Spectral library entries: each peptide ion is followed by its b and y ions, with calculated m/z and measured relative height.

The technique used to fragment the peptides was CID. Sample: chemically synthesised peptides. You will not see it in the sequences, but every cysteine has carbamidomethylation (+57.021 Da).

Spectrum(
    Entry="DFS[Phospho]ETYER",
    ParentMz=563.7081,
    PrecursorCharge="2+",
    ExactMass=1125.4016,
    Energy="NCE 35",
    mass_to_charge=[175.119, 263.103, 304.162, 430.101, 432.660, 467.225, 506.195, 568.273, 660.191, 697.315, 823.255, 864.313, 952.297],
    height=[11, 52, 21, 12, 2, 39, 85, 6, 10, 20, 2, 100, 3],
    assignment=["y1", "b2", "y2", "b3", "y6^2", "y3", "y7^2", "y4", "b5", "y5", "b6", "y6", "b7"]
)

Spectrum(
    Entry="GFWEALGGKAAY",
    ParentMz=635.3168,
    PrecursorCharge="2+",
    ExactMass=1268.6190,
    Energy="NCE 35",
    mass_to_charge=[182.081, 253.118, 324.155, 375.711, 391.176, 452.250, 473.743, 509.272, 520.219, 533.272, 544.780, 566.293, 591.256, 606.806, 679.377, 704.340, 750.414, 761.362, 818.383, 879.457, 946.478, 1017.515, 1065.536, 1088.552],
    height=[8, 14, 5, 2, 2, 7, 2, 30, 5, 15, 74, 46, 15, 4, 17, 37, 9, 18, 7, 5, 19, 47, 2, 100],
    assignment=["y1", "y2", "y3", "y8^2", "b3", "y4", "b9^2", "y5", "b4", "y10^2", "b11^2", "y6", "b5", "y11^2", "y7", "b6", "y8", "b7", "b8", "y9", "b9", "b10", "y10", "b11"]
)

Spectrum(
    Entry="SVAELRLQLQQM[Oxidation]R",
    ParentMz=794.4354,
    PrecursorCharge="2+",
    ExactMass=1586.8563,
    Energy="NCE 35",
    mass_to_charge=[258.145, 569.833, 578.271, 601.345, 656.373, 691.356, 769.457, 819.414, 897.515, 932.498, 1010.599, 1138.658, 1266.716, 1413.752],
    height=[12, 100, 6, 100, 18, 12, 12, 6, 18, 12, 29, 24, 12, 12],
    assignment=["b3", "b10^2", "y4", "y9^2", "b6", "y5", "b7", "y6", "b8", "y7", "b9", "b10", "b11", "b12"]
)

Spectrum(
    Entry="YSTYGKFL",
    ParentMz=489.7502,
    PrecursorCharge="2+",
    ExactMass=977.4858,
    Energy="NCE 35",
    mass_to_charge=[232.647, 251.103, 279.170, 314.179, 364.703, 408.219, 424.203, 464.287, 627.350, 700.330, 728.398, 815.430, 847.398],
    height=[14, 41, 14, 17, 14, 3, 3, 48, 52, 14, 100, 14, 28],
    assignment=["y4^2", "b2", "y2", "y5^2", "y6^2", "y7^2", "b7^2", "y4", "y5", "b6", "y6", "y7", "b7"]
)

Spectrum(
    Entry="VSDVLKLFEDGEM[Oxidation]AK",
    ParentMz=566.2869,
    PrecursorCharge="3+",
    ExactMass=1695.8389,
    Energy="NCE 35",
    mass_to_charge=[183.096, 187.108, 218.150, 276.128, 302.135, 321.695, 333.642, 365.185, 378.237, 398.163, 401.203, 451.771, 471.697, 494.228, 514.287, 516.292, 528.239, 551.249, 573.806, 592.287, 602.316, 642.382, 648.829, 666.276, 666.838, 698.363, 740.355, 755.466, 775.874, 795.319, 799.393, 902.535, 942.387, 1031.577, 1055.471],
    height=[6, 1, 5, 8, 7, 3, 9, 10, 20, 24, 10, 30, 55, 18, 17, 80, 66, 32, 3, 6, 18, 77, 11, 94, 35, 14, 12, 100, 16, 58, 8, 25, 28, 3, 1],
    assignment=["y3^2", "b2", "y2", "y5^2", "b3", "b6^2", "y6^2", "y3", "b7^2", "y7^2", "b4", "b8^2", "y8^2", "y4", "b5", "b9^2", "y9^2", "y5", "b10^2", "y10^2", "b11^2", "b6", "y11^2", "y6", "b12^2", "y12^2", "b13^2", "b7", "b14^2", "y7", "y14^2", "b8", "y8", "b9", "y9"]
)

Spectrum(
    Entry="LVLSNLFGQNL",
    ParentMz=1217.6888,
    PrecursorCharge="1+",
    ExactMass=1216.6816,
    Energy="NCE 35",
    mass_to_charge=[431.225, 527.319, 578.293, 640.403, 691.377, 787.471, 805.420, 844.493, 892.452, 972.551, 1005.536, 1086.594, 1104.605],
    height=[2, 7, 26, 23, 23, 45, 20, 12, 29, 99, 62, 100, 3],
    assignment=["y4", "b5", "y5", "b6", "y6", "b7", "y7", "b8", "y8", "b9", "y9", "b10", "y10"]
)

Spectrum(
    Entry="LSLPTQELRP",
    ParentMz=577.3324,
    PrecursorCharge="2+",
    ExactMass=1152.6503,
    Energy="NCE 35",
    mass_to_charge=[201.123, 272.172, 314.207, 385.256, 411.260, 420.732, 477.274, 512.308, 514.298, 519.801, 520.790, 640.366, 642.357, 743.405, 769.409, 840.457, 882.493, 953.541, 1038.594, 1040.573],
    height=[6, 16, 5, 6, 7, 71, 74, 2, 6, 51, 19, 2, 6, 4, 2, 100, 6, 25, 17, 2],
    assignment=["b2", "y2", "b3", "y3", "b4", "y7^2", "y8^2", "b5", "y4", "b9^2", "y9^2", "b6", "y5", "y6", "b7", "y7", "b8", "y8", "b9", "y9"]
)

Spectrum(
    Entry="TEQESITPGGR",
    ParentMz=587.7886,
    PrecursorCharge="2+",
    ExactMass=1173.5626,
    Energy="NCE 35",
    mass_to_charge=[231.098, 289.162, 359.156, 386.215, 472.743, 487.262, 488.199, 537.265, 575.231, 600.346, 687.378, 688.315, 789.362, 816.421, 943.437, 944.480, 1000.458],
    height=[6, 2, 6, 100, 52, 93, 33, 2, 13, 21, 30, 37, 36, 23, 1, 16, 1],
    assignment=["b2", "y3", "b3", "y4", "y9^2", "y5", "b4", "y10^2", "b5", "y6", "y7", "b6", "b7", "y8", "b9", "y9", "b10"]
)

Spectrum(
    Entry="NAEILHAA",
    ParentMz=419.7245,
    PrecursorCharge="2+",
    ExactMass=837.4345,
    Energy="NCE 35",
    mass_to_charge=[161.092, 186.087, 298.151, 315.130, 327.184, 339.682, 362.703, 375.201, 411.235, 428.214, 524.319, 541.298, 653.362, 678.357, 724.399],
    height=[1, 33, 13, 18, 5, 1, 6, 6, 100, 8, 37, 8, 68, 3, 3],
    assignment=["y2", "b2", "y3", "b3", "y6^2", "b6^2", "y7^2", "b7^2", "y4", "b4", "y5", "b5", "y6", "b6", "y7"]
)

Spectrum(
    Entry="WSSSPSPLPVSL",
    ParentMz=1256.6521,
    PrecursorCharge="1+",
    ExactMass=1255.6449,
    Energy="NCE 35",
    mass_to_charge=[415.255, 528.339, 545.235, 625.392, 632.267, 712.424, 729.320, 809.477, 842.404, 896.509, 939.457, 983.541, 1038.526, 1070.573, 1125.557],
    height=[36, 2, 2, 54, 6, 8, 7, 100, 60, 31, 2, 12, 71, 7, 63],
    assignment=["y4", "y5", "b5", "y6", "b6", "y7", "b7", "y8", "b8", "y9", "b9", "y10", "b10", "y11", "b11"]
)

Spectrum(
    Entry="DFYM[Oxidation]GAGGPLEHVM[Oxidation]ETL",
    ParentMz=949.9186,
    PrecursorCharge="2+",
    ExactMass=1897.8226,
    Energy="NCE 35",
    mass_to_charge=[362.192, 426.166, 494.244, 509.228, 542.771, 573.201, 599.792, 608.296, 630.223, 701.260, 737.339, 745.355, 758.281, 769.326, 815.303, 818.871, 833.847, 874.398, 884.371, 892.405, 912.356, 987.482, 1025.440, 1084.534, 1141.556, 1154.482, 1198.577, 1269.614, 1291.541, 1326.636, 1390.610, 1473.671, 1537.645, 1666.688],
    height=[2, 7, 1, 6, 1, 8, 1, 2, 5, 25, 27, 18, 10, 15, 19, 69, 59, 14, 100, 8, 4, 1, 8, 23, 26, 9, 54, 8, 5, 30, 12, 5, 12, 2],
    assignment=["y3", "b3", "y8^2", "y4", "y9^2", "b4", "y11^2", "y5", "b5", "b6", "y14^2", "y6", "b7", "b14^2", "b8", "y15^2", "b15^2", "y7", "b16^2", "y16^2", "b9", "y8", "b10", "y9", "y10", "b11", "y11", "y12", "b12", "y13", "b13", "y14", "b14", "b15"]
)